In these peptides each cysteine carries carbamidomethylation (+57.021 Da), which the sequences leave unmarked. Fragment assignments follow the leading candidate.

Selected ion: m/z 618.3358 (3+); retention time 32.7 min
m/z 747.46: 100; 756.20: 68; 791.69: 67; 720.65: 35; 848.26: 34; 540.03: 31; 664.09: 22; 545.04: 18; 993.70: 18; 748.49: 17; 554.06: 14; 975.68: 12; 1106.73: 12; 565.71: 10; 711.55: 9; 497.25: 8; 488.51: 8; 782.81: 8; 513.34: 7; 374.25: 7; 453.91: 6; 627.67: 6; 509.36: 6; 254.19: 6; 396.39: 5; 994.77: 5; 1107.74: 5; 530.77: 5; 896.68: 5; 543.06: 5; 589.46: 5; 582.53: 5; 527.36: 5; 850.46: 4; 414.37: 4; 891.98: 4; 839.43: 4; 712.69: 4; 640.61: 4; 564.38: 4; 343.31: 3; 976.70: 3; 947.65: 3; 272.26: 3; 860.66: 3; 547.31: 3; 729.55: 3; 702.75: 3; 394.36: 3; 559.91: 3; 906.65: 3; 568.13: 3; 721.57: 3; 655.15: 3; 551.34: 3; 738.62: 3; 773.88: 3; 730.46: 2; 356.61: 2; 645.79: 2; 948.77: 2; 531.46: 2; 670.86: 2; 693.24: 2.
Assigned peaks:
254.19 b(3)-H2O
272.26 b(3)
343.31 b(4)
394.36 y(3)-H2O
396.39 b(5)-H2O
414.37 b(5)
453.91 b(9)²⁺
488.51 b(10)-H2O²⁺
497.25 b(10)²⁺
509.36 b(6)-H2O
513.34 y(4)
527.36 b(6)
543.06 y(9)²⁺
545.04 b(11)-H2O²⁺
554.06 b(11)²⁺
565.71 y(15)³⁺
627.67 b(12)²⁺
640.61 b(7)
664.09 y(11)²⁺
711.55 y(12)-H2O²⁺
720.65 y(12)²⁺
747.46 y(6)
748.49 y(6) M+1
756.20 y(13)²⁺
791.69 y(14)²⁺
848.26 y(15)²⁺
860.66 y(7)
906.65 b(9)
947.65 y(8)
948.77 y(8) M+1
975.68 b(10)-H2O
976.70 b(10)-H2O M+1
993.70 b(10)
994.77 b(10) M+1
1106.73 b(11)
1107.74 b(11) M+1
Best match: ASLAAILEHSLFSTEQK(+8), probability 0.99
Mass error: +1.8 ppm; Intensity explained: 81%; Cleavages seen: 12 of 16; Taxon: Mus musculus; Neutral mass: 1851.986 Da; Residues the ladder does not order: A1-S2, T14-K17

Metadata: Species of origin: Mus musculus. The sample: material: embryonic stem cells; silac mix: empty vector IP (light) vs Tet1 FLAG IP (heavy). The protein sample was treated with trypsin for digestion. These are CID spectra acquired on LTQ Orbitrap Velos. Fragment masses are of low resolution, good to about 0.5 m/z.